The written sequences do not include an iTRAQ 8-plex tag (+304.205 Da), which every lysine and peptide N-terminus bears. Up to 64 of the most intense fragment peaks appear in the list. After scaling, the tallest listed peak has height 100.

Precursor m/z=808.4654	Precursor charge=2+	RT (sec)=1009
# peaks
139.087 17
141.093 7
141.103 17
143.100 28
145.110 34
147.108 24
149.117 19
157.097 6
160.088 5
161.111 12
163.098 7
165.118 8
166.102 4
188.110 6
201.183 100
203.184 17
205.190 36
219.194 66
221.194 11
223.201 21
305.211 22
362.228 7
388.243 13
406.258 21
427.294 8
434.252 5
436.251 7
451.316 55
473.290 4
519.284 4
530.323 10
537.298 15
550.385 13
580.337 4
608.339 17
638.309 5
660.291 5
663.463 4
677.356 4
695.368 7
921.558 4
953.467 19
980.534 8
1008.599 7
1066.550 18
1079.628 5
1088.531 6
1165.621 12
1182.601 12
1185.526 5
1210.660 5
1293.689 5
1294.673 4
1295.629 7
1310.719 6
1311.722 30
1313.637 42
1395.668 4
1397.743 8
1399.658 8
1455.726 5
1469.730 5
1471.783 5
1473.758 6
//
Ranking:
- TMASSGNLVK (confident, 99%)
Modifications: only the fixed ones
Theoretical neutral mass: 1614.9225 Da
Matched intensity: 26%
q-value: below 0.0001
Protein: Ubiquinol-cytochrome c reductase core protein 2b (A0A3Q1GZ43)
Residues: 431-440
Precursor neutral mass: 1614.916 Da
Order not fixed by the main ion series: S5-N7
Matched peaks:
- 451.316: y1+
- 550.385: y2+
- 663.463: y3+
- 921.558: y6+
- 1008.599: y7+
- 1079.628: y8+
- 1210.660: y9+
- 406.258: b1+
- 537.298: b2+
- 608.339: b3+
- 695.368: b4+
- 953.467: b7+
- 1066.550: b8+
- 1165.621: b9+
- 519.284: b2-H2O+
- 677.356: b4-H2O+
- 580.337: a3+
- 305.211: intact tag

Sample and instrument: Source organism: Acanthochromis polyacanthus. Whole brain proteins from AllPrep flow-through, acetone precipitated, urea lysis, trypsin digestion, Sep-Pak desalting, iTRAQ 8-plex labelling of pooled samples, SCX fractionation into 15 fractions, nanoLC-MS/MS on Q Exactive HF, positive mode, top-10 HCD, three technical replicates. The sample: material: whole brain; time: juvenile, 5 weeks old; extract: protein, tryptic peptides, SCX fractionated; mixed channels: control and elevated CO2 (short-term, long-term, inter-generational) for sensitive and tolerant parental phenotypes. Enzyme: trypsin. Spectra from Q Exactive HF.